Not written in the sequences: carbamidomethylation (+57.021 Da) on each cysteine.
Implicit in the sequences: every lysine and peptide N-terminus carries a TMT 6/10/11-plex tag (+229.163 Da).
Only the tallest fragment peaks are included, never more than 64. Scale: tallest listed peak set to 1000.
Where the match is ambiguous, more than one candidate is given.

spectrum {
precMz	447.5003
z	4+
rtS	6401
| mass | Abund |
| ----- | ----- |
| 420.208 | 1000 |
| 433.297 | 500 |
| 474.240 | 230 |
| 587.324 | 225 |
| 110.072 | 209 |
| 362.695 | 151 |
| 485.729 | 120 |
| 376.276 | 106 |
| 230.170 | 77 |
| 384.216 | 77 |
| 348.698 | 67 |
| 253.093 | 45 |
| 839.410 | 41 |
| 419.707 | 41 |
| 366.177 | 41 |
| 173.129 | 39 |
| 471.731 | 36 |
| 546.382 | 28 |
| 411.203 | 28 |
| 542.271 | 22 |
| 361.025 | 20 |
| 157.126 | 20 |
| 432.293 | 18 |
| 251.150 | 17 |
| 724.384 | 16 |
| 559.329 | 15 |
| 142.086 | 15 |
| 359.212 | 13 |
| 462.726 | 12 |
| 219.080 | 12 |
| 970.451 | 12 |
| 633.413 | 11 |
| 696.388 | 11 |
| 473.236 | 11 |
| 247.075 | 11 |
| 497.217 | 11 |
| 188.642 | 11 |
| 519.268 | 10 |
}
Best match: EDLHDMLASLGK - almost certain
Modifications: only the fixed ones; Chemical formula: C72[13C]8H133N17[15N]2O24S; Monoisotopic mass: 1785.9701 Da; Mass error: +1.1 ppm; Bonds covered: 11 of 11; Stretches of unproven order: none
Identified fragments: 110.07 -> imm(H), 188.64 -> y(1)²⁺, 219.08 -> internal DM-CO, 230.17 -> tag ion, 247.08 -> internal DM, 251.15 -> internal LH, 253.09 -> internal HD, 359.21 -> b(1), 362.70 -> b(4)²⁺, 366.18 -> internal DLH, 376.28 -> y(1), 411.20 -> b(5)-H2O²⁺, 420.21 -> b(5)²⁺, 433.30 -> y(2), 474.24 -> b(2), 485.73 -> b(6)²⁺, 497.22 -> internal LHDM, 542.27 -> b(7)²⁺, 546.38 -> y(3), 559.33 -> a(3), 587.32 -> b(3), 633.41 -> y(4), 696.39 -> a(4), 724.38 -> b(4), 839.41 -> b(5), 970.45 -> b(6)

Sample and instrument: Sample organism: Homo sapiens. The protease here was trypsin. The fragmentation method was HCD, and the measurements were made on Q Exactive HF.